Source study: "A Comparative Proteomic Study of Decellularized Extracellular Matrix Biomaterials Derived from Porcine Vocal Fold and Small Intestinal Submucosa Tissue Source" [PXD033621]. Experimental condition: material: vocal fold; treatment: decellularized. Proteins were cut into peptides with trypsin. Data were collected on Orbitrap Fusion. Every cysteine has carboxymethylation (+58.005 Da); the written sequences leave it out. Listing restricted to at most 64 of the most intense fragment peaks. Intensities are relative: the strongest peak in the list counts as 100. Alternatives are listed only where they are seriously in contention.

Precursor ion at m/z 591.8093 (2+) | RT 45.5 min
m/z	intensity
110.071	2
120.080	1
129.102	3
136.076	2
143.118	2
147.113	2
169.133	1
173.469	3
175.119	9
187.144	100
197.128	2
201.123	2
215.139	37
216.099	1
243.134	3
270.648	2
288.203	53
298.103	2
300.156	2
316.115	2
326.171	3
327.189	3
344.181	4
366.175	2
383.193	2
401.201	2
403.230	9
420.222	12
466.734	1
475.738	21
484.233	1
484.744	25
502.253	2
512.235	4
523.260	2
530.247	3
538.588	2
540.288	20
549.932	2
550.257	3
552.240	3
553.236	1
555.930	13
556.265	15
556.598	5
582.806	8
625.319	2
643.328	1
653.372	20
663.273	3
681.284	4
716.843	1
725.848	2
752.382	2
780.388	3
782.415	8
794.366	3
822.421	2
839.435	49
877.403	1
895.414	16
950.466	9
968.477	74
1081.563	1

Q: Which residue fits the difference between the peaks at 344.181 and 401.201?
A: That is a gap of 57.020, so it matches glycine (G) (residue mass 57.021).

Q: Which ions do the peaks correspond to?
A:
175.119: y1 +R
288.203: y2 +L
403.230: y3 +D
540.288: y4 +H
653.372: y5 +L
327.189: y5^2+
782.415: y6 +E
839.435: y7 +G
420.222: y7^2+
968.477: y8 +E
484.744: y8^2+
1081.563: y9 +L
215.139: b2 +TL
344.181: b3 +E
401.201: b4 +G
530.247: b5 +E
643.328: b6 +L
780.388: b7 +H
895.414: b8 +D
523.260: y4-NH3
950.466: y8-H2O
475.738: y8-H2O^2+
197.128: b2-H2O
326.171: b3-H2O
383.193: b4-H2O
512.235: b5-H2O
625.319: b6-H2O
877.403: b8-H2O
187.144: a2
502.253: a5
582.806: parent-H2O^2+
243.134: internal LE
298.103: internal EGE-H2O
300.156: internal LEG
316.115: internal EGE
366.175: internal LHD
110.071: immonium H

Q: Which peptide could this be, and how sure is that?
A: {"TLEGELHDLR": "99%"}

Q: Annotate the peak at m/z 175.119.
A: The annotation at m/z 175.119 is y1, which stands for the last residue (R), charge 1+.

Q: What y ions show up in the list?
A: y1, y2, y3, y4, y5, y6, y7, y8 and y9.

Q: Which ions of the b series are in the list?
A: b2, b3, b4, b5, b6, b7 and b8.